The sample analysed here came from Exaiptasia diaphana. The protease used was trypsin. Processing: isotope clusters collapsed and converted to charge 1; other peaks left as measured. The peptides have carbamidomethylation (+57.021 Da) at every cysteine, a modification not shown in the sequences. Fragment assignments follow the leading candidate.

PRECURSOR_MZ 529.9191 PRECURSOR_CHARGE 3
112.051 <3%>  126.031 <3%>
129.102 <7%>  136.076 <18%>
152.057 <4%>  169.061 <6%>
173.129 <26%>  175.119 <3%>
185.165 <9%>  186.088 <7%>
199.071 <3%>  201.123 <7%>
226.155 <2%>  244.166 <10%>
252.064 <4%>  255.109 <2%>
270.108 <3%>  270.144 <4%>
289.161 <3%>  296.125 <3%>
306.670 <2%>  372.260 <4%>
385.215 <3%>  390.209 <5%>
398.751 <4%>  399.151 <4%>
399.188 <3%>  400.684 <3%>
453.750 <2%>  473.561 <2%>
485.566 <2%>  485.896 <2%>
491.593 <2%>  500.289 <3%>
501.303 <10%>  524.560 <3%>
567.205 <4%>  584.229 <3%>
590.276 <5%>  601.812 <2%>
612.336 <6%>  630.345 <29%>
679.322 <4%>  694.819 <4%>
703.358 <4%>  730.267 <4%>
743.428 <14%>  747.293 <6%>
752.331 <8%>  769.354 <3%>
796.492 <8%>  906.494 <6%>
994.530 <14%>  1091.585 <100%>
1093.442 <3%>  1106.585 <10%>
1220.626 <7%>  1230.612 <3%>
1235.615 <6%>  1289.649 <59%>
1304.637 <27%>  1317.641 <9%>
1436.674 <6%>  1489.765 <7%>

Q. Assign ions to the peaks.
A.
  175.12 y1
  385.22 y6(2+)
  994.53 y8
  1091.59 y9
  1220.63 y10
  201.12 b2
  601.81 y10-H2O(2+)
  1289.65 y11-H3PO4
  270.14 b3-H3PO4
  399.19 b4-H3PO4
  173.13 a2

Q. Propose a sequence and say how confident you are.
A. SLS(+79.97)EPPQPFGHRR [95%]

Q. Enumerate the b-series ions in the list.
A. b2.